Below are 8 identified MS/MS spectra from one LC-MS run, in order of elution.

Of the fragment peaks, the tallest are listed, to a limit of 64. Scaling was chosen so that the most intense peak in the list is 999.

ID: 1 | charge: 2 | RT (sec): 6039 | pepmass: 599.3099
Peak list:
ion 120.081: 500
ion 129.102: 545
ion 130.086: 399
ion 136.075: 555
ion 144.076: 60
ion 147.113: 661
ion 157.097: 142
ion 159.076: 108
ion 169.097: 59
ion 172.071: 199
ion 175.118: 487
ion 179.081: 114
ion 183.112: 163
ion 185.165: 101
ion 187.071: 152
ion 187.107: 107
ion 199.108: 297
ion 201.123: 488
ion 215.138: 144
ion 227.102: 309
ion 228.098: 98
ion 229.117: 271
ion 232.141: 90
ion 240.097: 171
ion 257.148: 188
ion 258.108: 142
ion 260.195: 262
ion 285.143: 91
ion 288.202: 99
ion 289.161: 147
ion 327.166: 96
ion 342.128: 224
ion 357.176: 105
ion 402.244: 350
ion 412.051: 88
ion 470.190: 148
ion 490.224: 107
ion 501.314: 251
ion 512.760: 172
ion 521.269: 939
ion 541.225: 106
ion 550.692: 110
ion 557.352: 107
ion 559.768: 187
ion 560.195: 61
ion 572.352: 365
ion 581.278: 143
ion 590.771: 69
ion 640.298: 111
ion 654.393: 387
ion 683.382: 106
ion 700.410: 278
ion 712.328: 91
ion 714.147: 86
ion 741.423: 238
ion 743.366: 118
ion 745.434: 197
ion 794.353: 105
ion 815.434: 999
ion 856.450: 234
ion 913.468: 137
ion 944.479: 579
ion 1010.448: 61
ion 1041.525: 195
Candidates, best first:
  [Carbamyl]-LPEDQAVINR, probability 99%
Modifications: carbamylation on the N-terminus; Theoretical neutral mass: 1196.6150 Da; Neutral mass: 1196.605 Da
Explained peaks:
129.10 a1
157.10 b1
175.12 y1
289.16 y2
342.13 internal-PED
402.24 y3
470.19 internal-PEDQ
501.31 y4
512.76 y9-NH3 2+
521.27 y9 2+
541.23 internal-PEDQA
572.35 y5
683.38 y6-NH3
700.41 y6
815.43 y7
944.48 y8
1041.53 y9

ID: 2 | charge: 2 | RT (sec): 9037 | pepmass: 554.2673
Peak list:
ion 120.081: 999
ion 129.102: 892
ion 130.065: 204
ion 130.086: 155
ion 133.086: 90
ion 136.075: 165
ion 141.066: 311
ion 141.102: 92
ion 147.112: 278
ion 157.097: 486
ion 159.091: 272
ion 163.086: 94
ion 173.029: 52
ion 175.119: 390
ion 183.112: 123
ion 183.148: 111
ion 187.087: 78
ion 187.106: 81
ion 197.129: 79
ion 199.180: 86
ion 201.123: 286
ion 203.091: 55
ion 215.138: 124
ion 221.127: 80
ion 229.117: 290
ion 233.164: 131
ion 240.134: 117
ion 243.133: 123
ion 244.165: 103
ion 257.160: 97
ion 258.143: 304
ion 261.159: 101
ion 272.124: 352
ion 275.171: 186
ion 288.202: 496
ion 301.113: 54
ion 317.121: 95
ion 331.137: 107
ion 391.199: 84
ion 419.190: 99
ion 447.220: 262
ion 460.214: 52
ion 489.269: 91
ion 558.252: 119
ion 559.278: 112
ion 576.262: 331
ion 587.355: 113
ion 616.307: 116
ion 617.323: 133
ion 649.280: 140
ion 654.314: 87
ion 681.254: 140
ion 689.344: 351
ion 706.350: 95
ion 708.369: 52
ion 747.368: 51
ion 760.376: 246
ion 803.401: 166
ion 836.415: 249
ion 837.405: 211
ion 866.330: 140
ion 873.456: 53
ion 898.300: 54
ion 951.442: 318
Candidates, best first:
  [Carbamyl]-LDFLEGDQK, probability 99%
Modifications: carbamylation on the N-terminus; Theoretical neutral mass: 1106.5244 Da; Neutral mass: 1106.520 Da
Explained peaks:
120.08 Imm-F
129.10 a1
130.09 y1-NH3
147.11 y1
157.10 b1
215.14 internal-LE-CO
233.16 internal-FL-CO
243.13 internal-LE
257.16 y2-H2O
258.14 y2-NH3
261.16 internal-FL
272.12 b2
275.17 y2
301.11 internal-GDQ
391.20 a3
419.19 b3
447.22 y4
558.25 y5-H2O
576.26 y5
689.34 y6
836.42 y7
951.44 y8

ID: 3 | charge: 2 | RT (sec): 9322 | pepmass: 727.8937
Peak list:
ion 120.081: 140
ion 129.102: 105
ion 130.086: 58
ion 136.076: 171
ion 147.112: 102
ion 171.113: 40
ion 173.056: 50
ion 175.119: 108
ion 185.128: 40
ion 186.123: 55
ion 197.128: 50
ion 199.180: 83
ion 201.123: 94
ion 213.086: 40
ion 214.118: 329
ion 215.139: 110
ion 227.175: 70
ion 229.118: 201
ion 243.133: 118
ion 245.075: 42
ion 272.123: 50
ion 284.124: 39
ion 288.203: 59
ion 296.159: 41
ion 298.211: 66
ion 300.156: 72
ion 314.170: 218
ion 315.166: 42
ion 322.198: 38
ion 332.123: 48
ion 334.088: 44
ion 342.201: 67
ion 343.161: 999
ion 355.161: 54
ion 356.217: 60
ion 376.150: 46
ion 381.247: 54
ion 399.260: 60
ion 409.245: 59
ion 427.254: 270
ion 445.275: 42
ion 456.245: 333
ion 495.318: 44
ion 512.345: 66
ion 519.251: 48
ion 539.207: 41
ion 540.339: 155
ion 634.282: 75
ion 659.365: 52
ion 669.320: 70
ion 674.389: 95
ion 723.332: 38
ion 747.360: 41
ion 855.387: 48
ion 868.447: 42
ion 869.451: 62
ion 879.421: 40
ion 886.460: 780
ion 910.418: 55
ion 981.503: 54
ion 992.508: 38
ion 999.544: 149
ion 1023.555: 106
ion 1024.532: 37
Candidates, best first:
  [Carbamyl]-AVELLPDGTANLAK, probability 99%
Modifications: carbamylation on the N-terminus; Theoretical neutral mass: 1453.7777 Da; Neutral mass: 1453.773 Da
Explained peaks:
129.10 y1-H2O
130.09 y1-NH3
147.11 y1
173.06 internal-DG
185.13 internal-LA
186.12 a2
199.18 internal-LL-CO
201.12 y2-NH3
213.09 internal-PD
214.12 b2
215.14 internal-EL-CO
227.18 internal-LL
229.12 internal-VE
243.13 internal-EL
315.17 a3
342.20 internal-VEL
343.16 b3
356.22 internal-ELL
445.28 y4
456.25 b4
868.45 y9-H2O
886.46 y9
992.51 b10-H2O
999.54 y10

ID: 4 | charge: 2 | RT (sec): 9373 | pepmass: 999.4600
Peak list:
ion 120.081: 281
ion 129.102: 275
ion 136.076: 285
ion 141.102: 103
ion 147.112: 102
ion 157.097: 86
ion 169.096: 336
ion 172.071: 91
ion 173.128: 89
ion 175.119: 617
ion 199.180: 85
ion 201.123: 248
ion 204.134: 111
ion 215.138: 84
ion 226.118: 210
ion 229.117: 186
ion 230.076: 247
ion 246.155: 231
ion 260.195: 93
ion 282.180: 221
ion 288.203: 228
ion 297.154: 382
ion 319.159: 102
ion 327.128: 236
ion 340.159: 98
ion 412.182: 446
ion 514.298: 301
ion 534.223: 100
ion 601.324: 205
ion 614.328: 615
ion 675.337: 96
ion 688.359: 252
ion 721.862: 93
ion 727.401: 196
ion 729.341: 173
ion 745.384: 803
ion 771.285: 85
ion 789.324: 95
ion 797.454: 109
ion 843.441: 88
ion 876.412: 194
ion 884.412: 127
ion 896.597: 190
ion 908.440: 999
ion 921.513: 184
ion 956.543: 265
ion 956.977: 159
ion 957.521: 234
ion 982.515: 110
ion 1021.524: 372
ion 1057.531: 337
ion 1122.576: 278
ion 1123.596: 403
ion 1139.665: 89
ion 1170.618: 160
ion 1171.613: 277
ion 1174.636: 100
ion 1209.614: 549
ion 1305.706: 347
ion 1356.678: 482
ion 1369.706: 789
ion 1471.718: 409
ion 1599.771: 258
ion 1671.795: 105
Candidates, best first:
  DNPAQDFSTLYGSSPLER with an M+1 precursor, probability 90%
Modifications: none; Theoretical neutral mass: 1995.9174 Da; Neutral mass: 1996.905 Da (M+1 peak)
Explained peaks:
120.08 Imm-F
136.08 Imm-Y
141.10 internal-PA-CO
169.10 internal-PA
175.12 y1
215.14 internal-TL
230.08 b2
297.15 internal-PAQ
327.13 b3
412.18 internal-PAQD
514.30 y4
601.32 y5
688.36 y6
745.38 y7
771.29 b7-NH3
908.44 y8
1021.52 y9
1122.58 y10
1209.61 y11
1356.68 y12
1471.72 y13
1599.77 y14

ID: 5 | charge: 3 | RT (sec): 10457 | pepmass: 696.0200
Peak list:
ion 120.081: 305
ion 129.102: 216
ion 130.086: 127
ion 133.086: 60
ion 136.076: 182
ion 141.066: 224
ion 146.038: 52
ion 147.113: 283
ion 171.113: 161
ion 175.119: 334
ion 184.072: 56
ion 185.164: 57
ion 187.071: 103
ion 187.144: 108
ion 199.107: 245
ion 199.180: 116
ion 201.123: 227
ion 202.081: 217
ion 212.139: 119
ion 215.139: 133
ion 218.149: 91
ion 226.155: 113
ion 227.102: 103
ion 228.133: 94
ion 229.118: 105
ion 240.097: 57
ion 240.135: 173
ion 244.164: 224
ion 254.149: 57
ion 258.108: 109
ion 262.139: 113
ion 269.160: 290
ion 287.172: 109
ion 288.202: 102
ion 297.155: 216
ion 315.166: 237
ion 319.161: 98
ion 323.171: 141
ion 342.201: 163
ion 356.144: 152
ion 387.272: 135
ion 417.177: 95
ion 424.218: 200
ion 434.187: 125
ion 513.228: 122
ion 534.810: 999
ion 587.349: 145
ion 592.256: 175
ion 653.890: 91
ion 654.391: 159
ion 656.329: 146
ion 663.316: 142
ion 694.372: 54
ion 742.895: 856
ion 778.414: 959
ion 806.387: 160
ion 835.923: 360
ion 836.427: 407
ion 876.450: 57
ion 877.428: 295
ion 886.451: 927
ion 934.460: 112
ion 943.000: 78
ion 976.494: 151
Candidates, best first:
  [Carbamyl]-GTITDAPGFDPLRDAEVLR, probability 99%
Modifications: carbamylation on the N-terminus; Theoretical neutral mass: 2085.0491 Da; Neutral mass: 2085.038 Da
Explained peaks:
120.08 Imm-F
175.12 y1
184.07 b2-H2O
187.07 internal-DA
187.14 internal-TI-CO
201.12 internal-EV-CO
202.08 b2
215.14 internal-TI
229.12 internal-EV
287.17 a3
288.20 y2
297.16 b3-H2O
315.17 b3
342.20 internal-EVL
387.27 y3
417.18 internal-PGFD
513.23 b5-H2O
534.81 y9 2+
587.35 y5
694.37 y12 2+
742.90 y13 2+
778.41 y14 2+
835.92 y15 2+
836.43 y15 2+ isotope
886.45 y16 2+
943.00 y17 2+

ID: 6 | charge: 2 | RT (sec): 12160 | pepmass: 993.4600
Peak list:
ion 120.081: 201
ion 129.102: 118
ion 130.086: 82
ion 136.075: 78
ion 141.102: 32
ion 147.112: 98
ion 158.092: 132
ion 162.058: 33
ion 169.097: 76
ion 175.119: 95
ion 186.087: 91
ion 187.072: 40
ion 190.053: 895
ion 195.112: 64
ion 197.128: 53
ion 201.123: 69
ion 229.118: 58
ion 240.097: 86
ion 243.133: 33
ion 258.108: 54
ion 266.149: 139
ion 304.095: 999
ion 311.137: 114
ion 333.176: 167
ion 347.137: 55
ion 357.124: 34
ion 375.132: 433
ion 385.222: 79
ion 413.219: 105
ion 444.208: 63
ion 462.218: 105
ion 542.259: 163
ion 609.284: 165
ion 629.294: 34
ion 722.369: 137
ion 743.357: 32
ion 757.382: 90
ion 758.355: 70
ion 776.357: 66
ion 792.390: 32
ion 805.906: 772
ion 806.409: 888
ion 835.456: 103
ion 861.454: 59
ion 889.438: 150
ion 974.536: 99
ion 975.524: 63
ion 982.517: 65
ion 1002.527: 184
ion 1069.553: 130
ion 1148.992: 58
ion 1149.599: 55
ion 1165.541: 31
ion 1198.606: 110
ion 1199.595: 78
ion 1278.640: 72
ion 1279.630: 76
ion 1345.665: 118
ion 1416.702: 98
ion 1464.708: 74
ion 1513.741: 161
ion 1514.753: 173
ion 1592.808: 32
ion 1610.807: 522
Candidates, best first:
  [Carbamyl]-M[Oxidation]NAPPAFESFLLFEGEK, probability 99%
Modifications: carbamylation on the N-terminus and oxidation on M1; Theoretical neutral mass: 1984.9241 Da; Neutral mass: 1984.905 Da
Explained peaks:
120.08 Imm-F
129.10 y1-H2O
130.09 y1-NH3
147.11 y1
266.15 internal-APP
333.18 y3
413.22 internal-PPAF
444.21 y4-H2O
462.22 y4
542.26 internal-PPAFE
609.28 y5
629.29 internal-PPAFES
722.37 y6
757.38 y13 2+
805.91 y14 2+
806.41 y14 2+ isotope
835.46 y7
889.44 y16-H2O 2+
982.52 y8
1069.55 y9
1198.61 y10
1345.67 y11
1416.70 y12
1513.74 y13
1514.75 y13 isotope
1592.81 y14-H2O
1610.81 y14

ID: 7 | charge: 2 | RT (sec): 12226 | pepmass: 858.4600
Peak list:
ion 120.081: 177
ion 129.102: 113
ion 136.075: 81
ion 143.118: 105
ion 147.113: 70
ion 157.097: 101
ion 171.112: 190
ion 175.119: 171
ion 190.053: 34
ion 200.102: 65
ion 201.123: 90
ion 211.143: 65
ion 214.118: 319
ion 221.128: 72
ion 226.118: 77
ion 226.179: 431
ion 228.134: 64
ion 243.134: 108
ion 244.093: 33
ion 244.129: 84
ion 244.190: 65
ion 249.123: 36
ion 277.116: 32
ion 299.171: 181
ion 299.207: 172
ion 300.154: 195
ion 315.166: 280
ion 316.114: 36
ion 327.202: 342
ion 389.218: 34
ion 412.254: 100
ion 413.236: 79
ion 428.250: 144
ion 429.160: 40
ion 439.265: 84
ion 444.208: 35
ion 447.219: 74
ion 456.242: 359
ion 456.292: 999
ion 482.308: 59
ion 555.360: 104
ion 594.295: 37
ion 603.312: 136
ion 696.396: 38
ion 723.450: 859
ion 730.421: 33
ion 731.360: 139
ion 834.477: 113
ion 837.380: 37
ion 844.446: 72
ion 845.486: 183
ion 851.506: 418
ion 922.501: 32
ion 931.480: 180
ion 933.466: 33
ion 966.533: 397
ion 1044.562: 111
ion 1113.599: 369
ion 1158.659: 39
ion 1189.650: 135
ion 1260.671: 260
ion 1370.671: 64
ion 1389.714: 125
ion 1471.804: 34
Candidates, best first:
  [Carbamyl]-LGLEFFDQPAVPLAR, probability 99%
Modifications: carbamylation on the N-terminus; Theoretical neutral mass: 1714.9043 Da; Neutral mass: 1714.905 Da
Explained peaks:
120.08 Imm-F
129.10 a1
143.12 internal-GL-CO
157.10 b1
171.11 internal-GL
175.12 y1
211.14 internal-PL
214.12 b2
226.12 internal-QP
243.13 internal-LE
244.09 internal-DQ
249.12 internal-EF-CO
277.12 internal-EF
299.21 a3
300.15 internal-GLE
327.20 b3
428.25 a4
439.27 y4-NH3
456.24 b4
456.29 y4
555.36 y5
603.31 b5
723.45 y7
834.48 y8-NH3
851.51 y8
966.53 y9
1113.60 y10
1260.67 y11
1389.71 y12

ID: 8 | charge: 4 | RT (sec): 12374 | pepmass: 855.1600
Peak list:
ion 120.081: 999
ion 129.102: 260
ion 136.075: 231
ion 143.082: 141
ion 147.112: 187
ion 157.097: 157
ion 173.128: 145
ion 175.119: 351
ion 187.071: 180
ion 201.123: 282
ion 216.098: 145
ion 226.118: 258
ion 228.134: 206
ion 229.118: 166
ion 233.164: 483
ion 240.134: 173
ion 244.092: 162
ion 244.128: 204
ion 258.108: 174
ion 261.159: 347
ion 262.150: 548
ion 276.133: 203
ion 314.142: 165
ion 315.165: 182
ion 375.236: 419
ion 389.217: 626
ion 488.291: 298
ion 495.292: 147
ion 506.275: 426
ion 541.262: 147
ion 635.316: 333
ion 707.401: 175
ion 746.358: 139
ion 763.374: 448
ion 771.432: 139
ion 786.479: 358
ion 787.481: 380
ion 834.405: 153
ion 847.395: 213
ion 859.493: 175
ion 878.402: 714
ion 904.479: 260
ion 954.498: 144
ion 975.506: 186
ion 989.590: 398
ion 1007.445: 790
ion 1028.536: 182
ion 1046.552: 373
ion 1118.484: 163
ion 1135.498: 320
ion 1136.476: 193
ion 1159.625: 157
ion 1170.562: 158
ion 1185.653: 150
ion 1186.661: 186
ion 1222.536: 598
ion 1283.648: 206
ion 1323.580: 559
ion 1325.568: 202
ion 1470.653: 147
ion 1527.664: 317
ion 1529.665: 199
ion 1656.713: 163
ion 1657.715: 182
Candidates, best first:
  LFQVSTLDAALSGTLSGVEGFTSQEDQEMLSR with an M+1 precursor, probability 90%
Modifications: none; Theoretical neutral mass: 3415.6453 Da; Neutral mass: 3416.611 Da (M+1 peak)
Explained peaks:
120.08 Imm-F
129.10 internal-GV-CO
143.08 internal-AA
157.10 internal-GV
173.13 internal-LS-CO
175.12 y1
187.07 internal-DA
201.12 internal-LS
216.10 internal-SQ
226.12 internal-SGV-H2O
228.13 internal-QV
229.12 internal-LD
233.16 a2
244.09 internal-DQ
244.13 internal-SGV
258.11 internal-QE
261.16 b2
262.15 y2
276.13 internal-FQ
315.17 internal-QVS
375.24 y3
389.22 b3
488.29 b4
506.28 y4
635.32 y5
746.36 y6-NH3
763.37 y6
771.43 b7-H2O
878.40 y7
904.48 b8
975.51 b9
1007.45 y8
1028.54 b10-H2O
1046.55 b10
1118.48 y9-NH3
1135.50 y9
1159.63 b11
1222.54 y10
1323.58 y11
1470.65 y12
1527.66 y13
1656.71 y14
1657.72 y14 isotope

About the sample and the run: The sample was sourced from Homo sapiens. Sample conditions: run type: fraction series; strain: HEK293; material: cells; dose: 250 µg peptide; fraction: 01. The proteins had been digested by trypsin. Spectra were acquired by HCD fragmentation.